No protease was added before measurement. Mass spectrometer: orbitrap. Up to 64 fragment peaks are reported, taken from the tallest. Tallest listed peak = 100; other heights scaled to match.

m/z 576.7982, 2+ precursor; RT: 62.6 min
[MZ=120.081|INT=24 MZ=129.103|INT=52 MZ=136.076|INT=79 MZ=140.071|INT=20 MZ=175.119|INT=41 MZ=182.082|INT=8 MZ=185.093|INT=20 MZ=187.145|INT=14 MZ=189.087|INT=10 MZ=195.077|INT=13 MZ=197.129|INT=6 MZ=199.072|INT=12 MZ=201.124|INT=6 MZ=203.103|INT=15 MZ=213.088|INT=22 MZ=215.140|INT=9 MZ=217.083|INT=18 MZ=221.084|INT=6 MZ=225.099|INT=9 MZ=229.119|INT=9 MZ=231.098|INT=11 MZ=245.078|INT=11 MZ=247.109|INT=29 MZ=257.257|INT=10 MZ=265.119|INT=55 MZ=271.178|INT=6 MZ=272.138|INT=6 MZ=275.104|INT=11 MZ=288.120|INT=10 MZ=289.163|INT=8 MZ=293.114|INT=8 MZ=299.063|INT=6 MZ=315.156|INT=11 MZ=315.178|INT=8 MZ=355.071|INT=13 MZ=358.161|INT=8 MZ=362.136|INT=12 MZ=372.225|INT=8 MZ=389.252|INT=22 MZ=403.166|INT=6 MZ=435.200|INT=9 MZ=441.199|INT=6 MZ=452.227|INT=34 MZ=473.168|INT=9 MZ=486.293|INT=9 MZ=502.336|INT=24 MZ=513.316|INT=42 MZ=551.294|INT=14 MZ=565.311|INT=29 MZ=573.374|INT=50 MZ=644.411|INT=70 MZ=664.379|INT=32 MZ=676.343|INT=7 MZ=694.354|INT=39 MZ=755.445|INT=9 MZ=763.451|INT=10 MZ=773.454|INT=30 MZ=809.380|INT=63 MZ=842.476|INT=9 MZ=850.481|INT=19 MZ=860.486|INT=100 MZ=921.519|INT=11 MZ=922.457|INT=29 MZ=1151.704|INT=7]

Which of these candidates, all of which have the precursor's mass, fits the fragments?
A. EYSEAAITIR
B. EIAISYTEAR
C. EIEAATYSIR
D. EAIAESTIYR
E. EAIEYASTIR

Option: A; peptide: EYSEAAITIR.

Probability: 0.99
Peak labels:
860.49  y8
136.08  immonium Y
644.41  y6
265.12  a2
573.37  y5
175.12  y1
773.45  y7
502.34  y4
389.25  y3
217.08  SE internal
187.15  IT-CO internal
199.07  SE-H2O internal
362.14  b3-H2O
275.10  b2-H2O
189.09  SE-CO internal
288.12  SEA internal
215.14  IT internal
755.45  y7-H2O
842.48  y8-H2O
372.23  y3-NH3
293.11  b2
197.13  IT-H2O internal
271.18  y2-NH3